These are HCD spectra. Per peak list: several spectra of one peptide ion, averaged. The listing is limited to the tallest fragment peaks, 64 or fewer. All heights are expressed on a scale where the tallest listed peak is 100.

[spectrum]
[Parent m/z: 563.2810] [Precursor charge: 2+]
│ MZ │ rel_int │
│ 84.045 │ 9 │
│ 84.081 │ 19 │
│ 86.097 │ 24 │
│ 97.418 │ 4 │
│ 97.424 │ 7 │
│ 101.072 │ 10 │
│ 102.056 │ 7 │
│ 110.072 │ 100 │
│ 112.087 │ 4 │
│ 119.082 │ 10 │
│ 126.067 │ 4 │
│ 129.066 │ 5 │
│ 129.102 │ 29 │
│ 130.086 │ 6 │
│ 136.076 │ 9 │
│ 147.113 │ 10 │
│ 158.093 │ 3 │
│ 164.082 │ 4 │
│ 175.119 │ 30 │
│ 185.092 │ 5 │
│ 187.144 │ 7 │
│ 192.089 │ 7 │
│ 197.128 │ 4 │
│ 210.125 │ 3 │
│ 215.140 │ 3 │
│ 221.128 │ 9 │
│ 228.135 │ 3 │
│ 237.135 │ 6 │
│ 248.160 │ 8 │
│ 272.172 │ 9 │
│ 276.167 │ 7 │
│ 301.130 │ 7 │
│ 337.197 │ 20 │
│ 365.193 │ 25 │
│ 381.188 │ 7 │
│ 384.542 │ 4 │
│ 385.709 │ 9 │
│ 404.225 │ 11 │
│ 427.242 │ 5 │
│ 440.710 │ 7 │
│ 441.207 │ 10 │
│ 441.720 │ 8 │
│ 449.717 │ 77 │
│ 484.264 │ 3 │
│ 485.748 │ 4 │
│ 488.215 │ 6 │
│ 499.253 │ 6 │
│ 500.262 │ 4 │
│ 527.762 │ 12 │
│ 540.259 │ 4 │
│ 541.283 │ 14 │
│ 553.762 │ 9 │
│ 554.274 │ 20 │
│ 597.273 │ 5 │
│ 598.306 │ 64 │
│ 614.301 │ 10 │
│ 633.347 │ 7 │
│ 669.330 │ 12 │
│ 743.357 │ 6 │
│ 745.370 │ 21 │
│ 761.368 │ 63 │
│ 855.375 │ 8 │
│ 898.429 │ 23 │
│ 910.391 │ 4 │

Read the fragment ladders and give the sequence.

Converting the precursor at m/z 563.2810 (2+) to neutral mass gives 1124.547 Da.

In the y series, reading runs from the C-terminus and begins at water plus a proton (19.018):
y1 175.119: +156.101 = R
y2 276.167: +101.048 = T
y3 404.225: +128.058 = Q
y4 541.283: +137.058 = H
y5 614.301: +73.018 = G(+15.99)
y6 761.368: +147.067 = F
y7 898.429: +137.061 = H
Subtract the last y ion from the whole peptide (MH+): 227.13 = tentatively A + R, or L/I + N, or Q + V, order unknown

Series: b; read from: N-terminus; start: a proton (1.007):
b 129.066: +128.059 = tentatively Q, or A + G, order unknown
b 228.135: +99.069 = V
b 365.193: +137.058 = H

Reading, N- to C-terminus: <gap 128.059>VHFG(ox)HQTR (unresolved stretches are given as masses).

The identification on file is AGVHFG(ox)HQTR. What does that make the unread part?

Gap 128.059 -> AG (128.059)
Total: 1124.548 Da calculated, 1124.547 Da from the precursor.

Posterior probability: 0.99
Ions assigned:
84.045: Q-NH3 immonium
101.072: a2
110.072: H immonium
112.087: R-NH3 immonium
129.066: b2
158.093: y1-NH3
175.119: y1
210.125: b3-H2O
228.135: b3
237.135: VH internal
276.167: y2
337.197: a4
365.193: b4
381.188: y6++
404.225: y3
440.710: y7-H2O++
441.207: y7-NH3++
449.717: y7++
499.253: y8++
527.762: y9++
541.283: y4
554.274: precursor-H2O++
597.273: y5-NH3
614.301: y5
743.357: y6-H2O
761.368: y6
898.429: y7